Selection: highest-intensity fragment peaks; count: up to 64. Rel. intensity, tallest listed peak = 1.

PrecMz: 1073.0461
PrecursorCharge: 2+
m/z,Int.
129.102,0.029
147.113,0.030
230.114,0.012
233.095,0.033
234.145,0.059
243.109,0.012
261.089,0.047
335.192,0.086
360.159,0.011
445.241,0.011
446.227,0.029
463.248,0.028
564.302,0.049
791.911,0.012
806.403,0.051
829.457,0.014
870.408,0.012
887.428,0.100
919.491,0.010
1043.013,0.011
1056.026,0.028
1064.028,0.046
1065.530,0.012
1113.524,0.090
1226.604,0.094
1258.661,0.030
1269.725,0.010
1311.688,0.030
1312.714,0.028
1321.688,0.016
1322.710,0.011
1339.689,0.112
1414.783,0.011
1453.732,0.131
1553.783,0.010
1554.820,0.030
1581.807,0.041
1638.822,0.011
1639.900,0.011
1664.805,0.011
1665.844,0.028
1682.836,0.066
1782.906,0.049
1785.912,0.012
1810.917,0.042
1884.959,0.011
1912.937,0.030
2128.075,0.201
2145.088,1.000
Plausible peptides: {"EMVEELRPEIINQTQTSK": 0.99}
Modified residues: none
Formula: C90H153N25O33S
Share of listed intensity explained: 85%
Protein match: Small ribosomal subunit protein RACK1 (LOC118272196, A0A2H1WAA4)
Neutral mass: 2144.078 Da
Interpreted peaks: {"y1": 147.113, "y2": 234.145, "y3": 335.192, "y4": 463.248, "y5": 564.302, "y7": 806.403, "y8": 919.491, "y11": 1258.661, "y12": 1414.783, "y15": 1785.912, "b2": 261.089, "b3": 360.159, "b7": 887.428, "b9": 1113.524, "b10": 1226.604, "b11": 1339.689, "b12": 1453.732, "b13": 1581.807, "b14": 1682.836, "b15": 1810.917, "y1-H2O": 129.102, "y4-H2O": 445.241, "y4-NH3": 446.227, "b7-NH3": 870.408, "b11-H2O": 1321.688, "b14-H2O": 1664.805, "b14-NH3": 1665.844, "a2": 233.095, "a11": 1311.688, "a15": 1782.906, "prec-H2O²⁺": 1064.028, "prec": 2145.088, "int. QT": 230.114, "int. NQ": 243.109}

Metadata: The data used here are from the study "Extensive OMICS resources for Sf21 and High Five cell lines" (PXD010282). Organisms in this study: Spodoptera frugiperda and Trichoplusia ni. The sample: strain: High Five; material: cells; extract: tryptic peptides, high pH reversed-phase prefractionated; method: MaxQuant Andromeda peak list, HCD FTMS. Digest: trypsin. Fragment m/z values are singly charged equivalents where a charge could be assigned, and as recorded otherwise.